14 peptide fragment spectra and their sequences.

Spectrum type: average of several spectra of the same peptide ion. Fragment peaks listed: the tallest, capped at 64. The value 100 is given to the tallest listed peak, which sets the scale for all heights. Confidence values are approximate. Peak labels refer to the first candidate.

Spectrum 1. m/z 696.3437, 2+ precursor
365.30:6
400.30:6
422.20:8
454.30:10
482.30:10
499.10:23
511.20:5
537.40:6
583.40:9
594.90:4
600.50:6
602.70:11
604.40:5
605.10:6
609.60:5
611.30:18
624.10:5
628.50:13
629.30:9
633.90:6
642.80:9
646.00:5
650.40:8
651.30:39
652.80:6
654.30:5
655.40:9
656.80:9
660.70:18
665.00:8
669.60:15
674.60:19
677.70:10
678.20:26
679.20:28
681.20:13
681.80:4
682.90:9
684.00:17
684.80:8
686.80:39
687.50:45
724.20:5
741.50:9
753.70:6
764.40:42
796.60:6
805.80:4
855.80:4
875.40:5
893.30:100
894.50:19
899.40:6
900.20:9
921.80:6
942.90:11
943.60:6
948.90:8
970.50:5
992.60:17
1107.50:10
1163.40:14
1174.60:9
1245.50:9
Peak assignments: y3 +FAK = 365.30; y4 +G = 422.20; y5 +D = 537.40; y6 +N = 651.30; y7 +I = 764.40; y8 +E = 893.30; y9 +V = 992.60; y10 +D = 1107.50; b4 = 400.30; b5 +V = 499.10; b6 +E = 628.50; b7 +I = 741.50; b9 +ND = 970.50; b11 +GF = 1174.60; b12 +A = 1245.50; y8-H2O = 875.40; b5-NH3 = 482.30; b7-NH3 = 724.20; b6-NH3 or y11²⁺ = 611.30; prec-H2O²⁺ = 687.50
Best match: GLNDVEINDGFAK
Conf.: confident
Next best: none in contention

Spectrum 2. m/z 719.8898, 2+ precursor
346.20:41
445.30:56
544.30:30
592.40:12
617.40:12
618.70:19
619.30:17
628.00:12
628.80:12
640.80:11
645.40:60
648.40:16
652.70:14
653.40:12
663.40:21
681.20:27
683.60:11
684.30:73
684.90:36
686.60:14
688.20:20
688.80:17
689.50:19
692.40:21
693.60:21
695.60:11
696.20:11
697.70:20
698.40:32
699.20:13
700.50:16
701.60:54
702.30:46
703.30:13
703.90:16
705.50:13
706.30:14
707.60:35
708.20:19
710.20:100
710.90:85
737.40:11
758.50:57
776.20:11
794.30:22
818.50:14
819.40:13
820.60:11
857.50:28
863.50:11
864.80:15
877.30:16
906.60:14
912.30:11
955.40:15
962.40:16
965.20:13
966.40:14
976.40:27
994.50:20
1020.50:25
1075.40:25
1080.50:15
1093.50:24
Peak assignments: y3 +GNR = 346.20; y4 +V = 445.30; y5 +V = 544.30; y6 +T = 645.40; y7 +L = 758.50; y8 +V = 857.50; y9 +Y = 1020.50; y11²⁺ +SM[Oxidation] = 628.00; b6 = 681.20; b7 +L = 794.30; b9 +TV = 994.50; b10 +V = 1093.50; b9-H2O = 976.40; y12²⁺ or b6-H2O = 663.40; prec-H2O²⁺ = 710.90
Best match: IASM[Oxidation]YVLTVVGNR
Conf.: confident
Next best: none in contention

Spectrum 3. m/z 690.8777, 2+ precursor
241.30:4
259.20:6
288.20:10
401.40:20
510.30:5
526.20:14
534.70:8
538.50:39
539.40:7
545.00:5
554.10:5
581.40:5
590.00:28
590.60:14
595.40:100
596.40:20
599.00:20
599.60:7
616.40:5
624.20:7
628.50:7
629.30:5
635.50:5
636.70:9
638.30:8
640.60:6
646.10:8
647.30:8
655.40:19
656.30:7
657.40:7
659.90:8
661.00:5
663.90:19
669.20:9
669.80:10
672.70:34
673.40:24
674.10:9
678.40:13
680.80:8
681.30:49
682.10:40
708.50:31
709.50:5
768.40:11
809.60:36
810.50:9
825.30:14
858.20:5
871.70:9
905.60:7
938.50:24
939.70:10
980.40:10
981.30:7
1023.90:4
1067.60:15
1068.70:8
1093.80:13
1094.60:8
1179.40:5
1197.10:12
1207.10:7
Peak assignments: y2 +LR = 288.20; y3 +L = 401.40; y4 +H = 538.50; y5 +G = 595.40; y6 +I = 708.50; y7 +T = 809.60; y8 +E = 938.50; y9 +E = 1067.60; y10²⁺ +E = 599.00; b6 = 673.40; b9 +IGH = 980.40; b10 +L = 1093.80; y10-H2O²⁺ = 590.00; b7-H2O = 768.40; b6-H2O or y11²⁺ = 655.40; y4+i = 539.40; y5+i = 596.40; y6+i = 709.50; y7+i = 810.50; b9+i = 981.30; y9+i = 1068.70
Best match: ALEEETIGHLLR
Conf.: confident
Next best: none in contention

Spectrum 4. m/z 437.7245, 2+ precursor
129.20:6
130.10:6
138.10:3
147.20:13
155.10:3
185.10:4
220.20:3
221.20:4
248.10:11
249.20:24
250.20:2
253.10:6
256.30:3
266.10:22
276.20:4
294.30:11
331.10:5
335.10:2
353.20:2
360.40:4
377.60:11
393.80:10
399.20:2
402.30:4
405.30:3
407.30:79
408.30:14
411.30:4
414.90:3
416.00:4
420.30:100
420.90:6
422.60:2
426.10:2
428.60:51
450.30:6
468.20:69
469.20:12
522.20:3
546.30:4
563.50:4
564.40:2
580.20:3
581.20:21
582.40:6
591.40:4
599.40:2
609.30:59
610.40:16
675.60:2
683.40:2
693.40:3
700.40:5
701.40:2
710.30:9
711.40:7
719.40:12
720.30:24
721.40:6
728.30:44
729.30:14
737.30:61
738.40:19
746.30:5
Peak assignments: y1 +K = 147.20; y2 +F = 294.30; y3 +L = 407.30; y4 +D = 522.20; y5 +S = 609.30; y6 +Q = 737.30; b2 +HQ = 266.10; b3 +S = 353.20; b4 +D = 468.20; b5 +L = 581.20; b6 +F = 728.30; y2-H2O = 276.20; y6-H2O = 719.40; y6-NH3 = 720.30; b2-H2O = 248.10; b2-NH3 = 249.20; b3-H2O = 335.10; b6-H2O = 710.30; prec-H2O²⁺ = 428.60; y3+i = 408.30; b4+i = 469.20; y5+i = 610.40; y6-NH3+i = 721.40; b6+i = 729.30; y6+i = 738.40
Best match: HQSDLFK
Conf.: confident
Next best: none in contention

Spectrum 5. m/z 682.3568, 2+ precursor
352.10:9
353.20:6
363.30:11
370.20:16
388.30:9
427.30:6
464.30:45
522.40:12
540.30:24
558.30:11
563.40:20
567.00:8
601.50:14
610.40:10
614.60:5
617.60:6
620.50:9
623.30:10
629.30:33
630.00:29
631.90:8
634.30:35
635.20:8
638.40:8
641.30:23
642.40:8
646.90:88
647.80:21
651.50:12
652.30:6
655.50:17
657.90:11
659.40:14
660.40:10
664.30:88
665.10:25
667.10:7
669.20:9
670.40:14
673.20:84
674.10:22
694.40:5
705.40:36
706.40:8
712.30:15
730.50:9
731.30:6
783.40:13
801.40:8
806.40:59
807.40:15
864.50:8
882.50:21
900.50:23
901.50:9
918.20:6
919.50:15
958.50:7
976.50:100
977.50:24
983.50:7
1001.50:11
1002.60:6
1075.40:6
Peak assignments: y3 +TDK = 363.30; y4 +T = 464.30; y5 +V = 563.40; y6 +A = 634.30; y7 +A = 705.40; y8 +T = 806.40; y9 +L = 919.50; y10 +G = 976.50; y12²⁺ +GV = 567.00; y13²⁺ +S = 610.40; b5 = 388.30; b7 +GL = 558.30; b8 +T = 659.40; b9 +A = 730.50; b10 +A = 801.40; b11 +V = 900.50; b12 +T = 1001.50; y10-H2O = 958.50; b5-H2O = 370.20; b6-H2O = 427.30; b7-H2O = 540.30; b8-H2O = 641.30; b9-H2O = 712.30; b10-H2O = 783.40; b11-H2O = 882.50; b12-H2O = 983.50; prec-H2O²⁺ = 673.20; y6+i = 635.20; b8-H2O+i = 642.40; y7+i = 706.40; y8+i = 807.40; y10+i = 977.50; b12+i = 1002.60
Best match: GSSGVGLTAAVTTDK
Conf.: confident
Next best: none in contention

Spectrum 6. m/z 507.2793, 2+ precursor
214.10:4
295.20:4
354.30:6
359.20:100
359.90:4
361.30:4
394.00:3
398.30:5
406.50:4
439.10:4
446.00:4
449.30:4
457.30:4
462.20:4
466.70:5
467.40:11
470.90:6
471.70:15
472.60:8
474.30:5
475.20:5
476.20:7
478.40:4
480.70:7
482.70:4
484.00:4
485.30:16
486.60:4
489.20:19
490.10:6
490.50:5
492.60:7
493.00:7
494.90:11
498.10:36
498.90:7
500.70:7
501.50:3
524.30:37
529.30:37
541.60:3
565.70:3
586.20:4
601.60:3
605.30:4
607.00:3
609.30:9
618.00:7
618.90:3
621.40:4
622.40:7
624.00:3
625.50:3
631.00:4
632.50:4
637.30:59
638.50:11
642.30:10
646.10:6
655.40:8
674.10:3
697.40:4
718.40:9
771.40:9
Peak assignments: y3 +PDK = 359.20; y5 +GI = 529.30; y6 +I = 642.30; y7 +E = 771.40; b4 = 485.30; b6 +GI = 655.40; b4-H2O = 467.40; b5-H2O = 524.30; b6-H2O = 637.30; prec-H2O²⁺ = 498.10
Best match: EIEIGIPDK
Conf.: confident
Next best: none in contention

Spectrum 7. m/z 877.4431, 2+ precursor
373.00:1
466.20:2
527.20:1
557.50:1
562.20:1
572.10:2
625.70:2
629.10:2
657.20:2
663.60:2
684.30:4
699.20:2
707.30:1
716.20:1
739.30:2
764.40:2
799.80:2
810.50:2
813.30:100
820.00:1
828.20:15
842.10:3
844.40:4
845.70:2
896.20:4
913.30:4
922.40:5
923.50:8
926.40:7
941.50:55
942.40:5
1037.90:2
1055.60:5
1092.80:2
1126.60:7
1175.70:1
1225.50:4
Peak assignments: y7 = 813.30; y8 +L = 926.40; y9 +E = 1055.60; y10 +A = 1126.60; y11 +V = 1225.50; y16²⁺ = 842.10; b9 = 828.20; b10 +L = 941.50; b9-H2O = 810.50; b10-H2O = 923.50; b10+i = 942.40
Best match: AASDIAVAELPPTDPMR
Conf.: probable
Next best: none in contention

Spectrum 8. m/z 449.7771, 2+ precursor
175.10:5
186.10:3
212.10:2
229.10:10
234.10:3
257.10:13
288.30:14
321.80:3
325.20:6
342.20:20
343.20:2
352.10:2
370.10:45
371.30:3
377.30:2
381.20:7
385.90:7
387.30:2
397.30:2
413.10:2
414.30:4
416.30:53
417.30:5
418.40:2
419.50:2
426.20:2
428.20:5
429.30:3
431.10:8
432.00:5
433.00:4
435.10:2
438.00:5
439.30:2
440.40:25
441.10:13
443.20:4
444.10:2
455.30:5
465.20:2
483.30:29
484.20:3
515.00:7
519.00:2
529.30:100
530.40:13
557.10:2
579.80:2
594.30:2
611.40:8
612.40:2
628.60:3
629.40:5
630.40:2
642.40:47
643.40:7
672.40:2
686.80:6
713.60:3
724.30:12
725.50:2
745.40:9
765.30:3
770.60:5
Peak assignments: y1 +R = 175.10; y2 +I = 288.30; y3 +Q = 416.30; y4 +I = 529.30; y5 +L = 642.40; y6 +A = 713.60; y7 +G = 770.60; b3 +AGG = 186.10; b4 +A = 257.10; b5 +L = 370.10; b6 +I = 483.30; b7 +Q = 611.40; b8 +I = 724.30; b6-H2O = 465.20; b7-NH3 = 594.30; a4 = 229.10; a5 = 342.20; prec-H2O²⁺ = 441.10; b5+i = 371.30; y3+i = 417.30; b6+i = 484.20; y4+i = 530.40; b7+i = 612.40; y5+i = 643.40
Best match: AGGALIQIR
Conf.: confident
Next best: none in contention

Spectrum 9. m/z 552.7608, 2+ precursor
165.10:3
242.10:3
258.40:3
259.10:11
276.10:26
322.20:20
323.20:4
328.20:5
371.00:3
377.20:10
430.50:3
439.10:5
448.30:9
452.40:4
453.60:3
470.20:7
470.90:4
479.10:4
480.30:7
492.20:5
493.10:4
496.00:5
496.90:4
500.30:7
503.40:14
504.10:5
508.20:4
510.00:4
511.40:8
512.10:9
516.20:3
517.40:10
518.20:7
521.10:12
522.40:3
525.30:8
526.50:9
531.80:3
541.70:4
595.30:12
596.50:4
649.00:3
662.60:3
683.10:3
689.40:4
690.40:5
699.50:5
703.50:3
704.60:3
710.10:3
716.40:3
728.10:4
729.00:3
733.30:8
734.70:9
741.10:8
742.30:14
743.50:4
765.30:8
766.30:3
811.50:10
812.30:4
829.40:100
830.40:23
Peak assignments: y3 +TTR = 377.20; y4 +A = 448.30; y5 +F = 595.30; y6 +M[Oxidation] = 742.30; y7 +S = 829.40; b4-H2O = 492.20; b2-NH3 or y2-NH3 = 259.10; b2 or y2 = 276.10; y7+i = 830.40
Best match: FQSM[Oxidation]FATTR
Conf.: confident
Next best: none in contention

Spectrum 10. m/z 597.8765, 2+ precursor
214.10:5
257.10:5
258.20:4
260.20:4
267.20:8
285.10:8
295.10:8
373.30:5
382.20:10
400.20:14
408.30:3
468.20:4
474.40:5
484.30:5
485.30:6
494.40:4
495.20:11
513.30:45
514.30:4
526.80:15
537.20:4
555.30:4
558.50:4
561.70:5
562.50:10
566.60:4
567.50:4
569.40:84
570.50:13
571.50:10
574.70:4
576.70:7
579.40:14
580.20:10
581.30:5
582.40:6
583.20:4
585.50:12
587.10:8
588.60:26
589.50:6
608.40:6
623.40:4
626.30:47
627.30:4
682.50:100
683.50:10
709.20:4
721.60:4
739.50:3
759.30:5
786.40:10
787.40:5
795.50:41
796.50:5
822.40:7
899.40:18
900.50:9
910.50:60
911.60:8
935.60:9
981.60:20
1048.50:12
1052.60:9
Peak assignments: y2 +LK = 260.20; y3 +L = 373.30; y5 +PV = 569.40; y6 +L = 682.50; y7 +I = 795.50; y8 +D = 910.50; y9 +A = 981.60; y10 +A = 1052.60; y10²⁺ = 526.80; y11²⁺ +A = 562.50; b3 +AAA = 214.10; b4 +A = 285.10; b5 +D = 400.20; b6 +I = 513.30; b7 +L = 626.30; b9 +PV = 822.40; b10 +L = 935.60; b11 +L = 1048.50; b4-H2O = 267.20; b5-H2O = 382.20; b6-H2O = 495.20; b7-H2O = 608.40; a4 = 257.10; b6+i = 514.30; y5+i = 570.50; b7+i = 627.30; y6+i = 683.50; y7+i = 796.50; y8+i = 911.60
Best match: AAAADILPVLLK
Conf.: confident
Next best: none in contention

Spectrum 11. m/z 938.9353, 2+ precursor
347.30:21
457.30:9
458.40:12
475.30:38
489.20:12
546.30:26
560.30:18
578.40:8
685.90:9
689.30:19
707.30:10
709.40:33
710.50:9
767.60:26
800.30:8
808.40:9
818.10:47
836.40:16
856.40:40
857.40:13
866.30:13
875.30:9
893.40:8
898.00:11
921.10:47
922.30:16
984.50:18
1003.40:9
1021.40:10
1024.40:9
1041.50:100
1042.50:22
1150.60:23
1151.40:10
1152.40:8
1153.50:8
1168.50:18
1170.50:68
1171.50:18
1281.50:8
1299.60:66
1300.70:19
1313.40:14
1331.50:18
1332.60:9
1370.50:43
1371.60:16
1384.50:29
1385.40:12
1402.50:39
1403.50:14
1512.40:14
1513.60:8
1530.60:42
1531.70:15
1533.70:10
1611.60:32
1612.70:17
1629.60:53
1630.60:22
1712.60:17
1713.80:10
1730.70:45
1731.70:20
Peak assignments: y3 +VTK = 347.30; y4 +Q = 475.30; y5 +A = 546.30; y6 +Y = 709.40; y7 +M[Oxidation] = 856.40; y8 +Q = 984.50; y9 +G = 1041.50; y10 +E = 1170.50; y11 +E = 1299.60; y12 +A = 1370.50; y12²⁺ = 685.90; y13 +Y = 1533.70; y13²⁺ = 767.60; y14²⁺ +T = 818.10; b5 = 578.40; b6 +E = 707.30; b7 +E = 836.40; b8 +G = 893.40; b9 +Q = 1021.40; b10 +M[Oxidation] = 1168.50; b11 +Y = 1331.50; b12 +A = 1402.50; b13 +Q = 1530.60; b14 +V = 1629.60; b15 +T = 1730.70; y4-H2O = 457.30; y10-NH3 = 1153.50; y11-H2O = 1281.50; b4-H2O = 489.20; b5-H2O = 560.30; b6-H2O = 689.30; b8-H2O = 875.30; b9-H2O = 1003.40; b12-H2O = 1384.50; b14-H2O = 1611.60; a7 = 808.40; y6+i = 710.50; y7+i = 857.40; y9+i = 1042.50; y10+i = 1171.50; y11+i = 1300.70; b11+i = 1332.60; y12+i = 1371.60; b12-H2O+i = 1385.40; b12+i = 1403.50; b13+i = 1531.70; b14+i = 1630.60; b15+i = 1731.70
Best match: ELTYAEEGQM[Oxidation]YAQVTK
Conf.: confident
Next best: none in contention

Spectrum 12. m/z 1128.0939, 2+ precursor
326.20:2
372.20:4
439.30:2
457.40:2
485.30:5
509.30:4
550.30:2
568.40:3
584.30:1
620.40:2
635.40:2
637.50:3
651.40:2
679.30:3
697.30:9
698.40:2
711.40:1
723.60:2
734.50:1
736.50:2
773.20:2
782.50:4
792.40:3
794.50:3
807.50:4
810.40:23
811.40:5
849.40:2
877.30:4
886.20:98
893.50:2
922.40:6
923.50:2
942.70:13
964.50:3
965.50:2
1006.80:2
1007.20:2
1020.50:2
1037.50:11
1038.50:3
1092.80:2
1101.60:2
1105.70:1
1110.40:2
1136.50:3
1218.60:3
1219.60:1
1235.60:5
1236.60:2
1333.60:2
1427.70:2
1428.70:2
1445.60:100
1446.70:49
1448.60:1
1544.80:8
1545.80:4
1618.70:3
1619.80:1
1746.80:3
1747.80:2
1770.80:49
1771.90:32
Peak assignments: y4 = 509.30; y5 +Q = 637.50; y6 +V = 736.50; y7 +A = 807.50; y8 +D = 922.40; y9 +D = 1037.50; y10 +V = 1136.50; y11 +V = 1235.60; y13 +PL = 1445.60; y13²⁺ = 723.60; y14 +V = 1544.80; y16 +PE = 1770.80; y16²⁺ = 886.20; y17²⁺ +I = 942.70; y18²⁺ +E = 1007.20; b3 +IEE = 372.20; b4 +I = 485.30; b7 +PEV = 810.40; b15 = 1618.70; b16 +Q = 1746.80; b7-H2O = 792.40; b10-H2O = 1101.60; a4 = 457.40; a7 = 782.50; b7+i = 811.40; y8+i = 923.50; y9+i = 1038.50; y11+i = 1236.60; y13+i = 1446.70; y14+i = 1545.80; b15+i = 1619.80; b16+i = 1747.80; y16+i = 1771.90
Best match: IEEIPEVPLVVDDAVQSFQK
Conf.: confident
Next best: none in contention

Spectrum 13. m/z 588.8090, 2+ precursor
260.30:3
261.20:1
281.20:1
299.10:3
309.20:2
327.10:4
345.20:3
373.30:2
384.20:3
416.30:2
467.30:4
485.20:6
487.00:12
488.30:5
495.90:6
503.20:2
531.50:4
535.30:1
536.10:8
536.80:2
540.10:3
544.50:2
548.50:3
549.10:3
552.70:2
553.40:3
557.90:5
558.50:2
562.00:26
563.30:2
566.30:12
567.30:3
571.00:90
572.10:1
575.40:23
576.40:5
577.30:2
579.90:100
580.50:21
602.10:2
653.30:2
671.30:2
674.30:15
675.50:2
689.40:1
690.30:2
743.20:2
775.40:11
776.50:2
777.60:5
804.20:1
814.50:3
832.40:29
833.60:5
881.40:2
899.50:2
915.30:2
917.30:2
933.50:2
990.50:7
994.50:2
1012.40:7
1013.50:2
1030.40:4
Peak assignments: y3 +IIK = 373.30; y4 +D = 488.30; y5 +S = 575.40; y6 +V = 674.30; y7 +T = 775.40; y8 +G = 832.40; y9 +T = 933.50; y9²⁺ = 467.30; y10 +G = 990.50; y10²⁺ = 495.90; y11²⁺ +D = 553.40; b4 = 345.20; b6 +GT = 503.20; b10 = 917.30; b11 +I = 1030.40; y8-H2O = 814.50; y10-H2O²⁺ = 487.00; b4-H2O = 327.10; b5-H2O = 384.20; b6-H2O = 485.20; b10-H2O = 899.50; b11-H2O = 1012.40; prec-H2O²⁺ = 579.90; y5+i = 576.40; y7+i = 776.50; y8+i = 833.60; b11-H2O+i = 1013.50
Best match: ADGTGTVSDIIK
Conf.: confident
Next best: none in contention

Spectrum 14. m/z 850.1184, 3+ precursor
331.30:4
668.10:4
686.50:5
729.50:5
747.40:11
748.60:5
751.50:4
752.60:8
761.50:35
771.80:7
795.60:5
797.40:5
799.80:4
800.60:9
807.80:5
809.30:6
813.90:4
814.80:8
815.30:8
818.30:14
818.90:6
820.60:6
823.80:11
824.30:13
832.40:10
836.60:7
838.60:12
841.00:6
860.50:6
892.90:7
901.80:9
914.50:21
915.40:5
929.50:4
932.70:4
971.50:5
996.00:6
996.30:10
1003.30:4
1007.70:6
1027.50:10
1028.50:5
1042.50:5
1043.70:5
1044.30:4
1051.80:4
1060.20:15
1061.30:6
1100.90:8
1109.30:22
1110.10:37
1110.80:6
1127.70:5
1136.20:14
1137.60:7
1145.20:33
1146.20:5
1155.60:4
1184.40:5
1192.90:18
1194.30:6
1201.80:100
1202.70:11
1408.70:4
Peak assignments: y3 +AIK = 331.30; y6 +QQV = 686.50; y7 +N = 800.60; y8 +N = 914.50; y9 +L = 1027.50; y16²⁺ = 901.80; b8 = 747.40; b9 +I = 860.50; b10 +F = 1007.70; b14 = 1408.70; b15²⁺ +L = 761.50; b16²⁺ +L = 818.30; b19²⁺ +NNQ = 996.30; b20²⁺ +Q = 1060.20; b22²⁺ +VA = 1145.20; b23²⁺ +I = 1201.80; b15-H2O²⁺ = 752.60; b22-H2O²⁺ = 1136.20; b23-H2O²⁺ = 1192.90; a9 = 832.40; b8+i = 748.60; y8+i = 915.40; y9+i = 1028.50
Best match: IGEGSFGVIFEGTNLLNNQQVAIK
Conf.: probable
Next best: none in contention

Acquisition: Taxonomy: Schizosaccharomyces pombe. Fragmentation by CID. Fragments were measured at unit resolution, so match them within 0.5 m/z.